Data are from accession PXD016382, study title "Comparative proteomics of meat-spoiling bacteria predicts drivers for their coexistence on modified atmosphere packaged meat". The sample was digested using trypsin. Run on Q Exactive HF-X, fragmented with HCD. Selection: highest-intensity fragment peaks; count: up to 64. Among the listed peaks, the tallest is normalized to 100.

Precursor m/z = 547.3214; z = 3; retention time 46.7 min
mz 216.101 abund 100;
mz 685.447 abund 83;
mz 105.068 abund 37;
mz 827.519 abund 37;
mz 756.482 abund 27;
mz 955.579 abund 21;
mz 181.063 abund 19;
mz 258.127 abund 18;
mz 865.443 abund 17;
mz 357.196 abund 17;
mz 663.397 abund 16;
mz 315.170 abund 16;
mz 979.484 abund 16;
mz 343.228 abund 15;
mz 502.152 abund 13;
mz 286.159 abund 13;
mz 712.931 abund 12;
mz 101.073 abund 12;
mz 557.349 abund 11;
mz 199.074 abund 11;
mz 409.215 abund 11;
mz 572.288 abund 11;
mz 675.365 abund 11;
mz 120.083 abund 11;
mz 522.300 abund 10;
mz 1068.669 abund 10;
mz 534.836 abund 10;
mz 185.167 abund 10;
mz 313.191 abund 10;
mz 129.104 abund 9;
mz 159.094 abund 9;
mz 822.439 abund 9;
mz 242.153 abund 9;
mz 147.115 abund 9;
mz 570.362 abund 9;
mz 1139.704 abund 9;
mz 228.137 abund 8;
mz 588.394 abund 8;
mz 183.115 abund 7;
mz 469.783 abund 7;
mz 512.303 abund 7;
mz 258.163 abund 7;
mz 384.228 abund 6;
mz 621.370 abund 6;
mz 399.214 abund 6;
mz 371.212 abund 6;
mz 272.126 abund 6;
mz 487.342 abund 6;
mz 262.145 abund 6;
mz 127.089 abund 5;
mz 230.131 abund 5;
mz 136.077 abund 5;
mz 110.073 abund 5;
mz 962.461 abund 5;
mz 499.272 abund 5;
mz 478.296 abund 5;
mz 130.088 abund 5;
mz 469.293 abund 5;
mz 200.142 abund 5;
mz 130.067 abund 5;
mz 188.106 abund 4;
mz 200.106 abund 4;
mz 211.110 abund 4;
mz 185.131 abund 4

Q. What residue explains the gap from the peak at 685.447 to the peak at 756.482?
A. Spacing 71.035 -> alanine (A), residue mass 71.037.

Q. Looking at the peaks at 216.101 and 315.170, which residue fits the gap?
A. The peaks are 99.069 apart, matching valine (V) with residue mass 99.068.

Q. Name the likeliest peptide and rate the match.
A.
1) SQVWALQAAPTALRK (prob. 99%)

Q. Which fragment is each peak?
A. 216.101 [b2] | 685.447 [y6] | 827.519 [y8] | 756.482 [y7] | 955.579 [y9] | 258.127 [internal WA] | 357.196 [internal VWA] | 663.397 [y12++] | 315.170 [b3] | 343.228 [y6++] | 286.159 [internal VW] | 712.931 [y13++] | 101.073 [immonium Q] | 199.074 [b2-NH3] | 572.288 [b5] | 1068.669 [y10] | 534.836 [y10++] | 313.191 [internal ALQ] | 129.104 [y1-H2O] | 159.094 [immonium W] | 242.153 [internal LQ] | 147.115 [y1] | 1139.704 [y11] | 588.394 [y5] | 469.783 [y9-NH3++] | 258.163 [internal VW-CO] | 384.228 [internal ALQA] | 371.212 [internal WAL] | 487.342 [y4] | 230.131 [internal WA-CO] | 499.272 [internal WALQ] | 478.296 [y9++] | 130.088 [y1-NH3] | 469.293 [y9-H2O++] | 200.142 [y3-NH3++] | 188.106 [a2] | 200.106 [internal QA] | 185.131 [internal AL]
Likely interfering peptide: INDEVLFDK (2+), giving 228.137 [b2] | 262.145 [y2] | 409.215 [y3] | 522.300 [y4] | 621.370 [y5] | 865.443 [y7] | 979.484 [y8]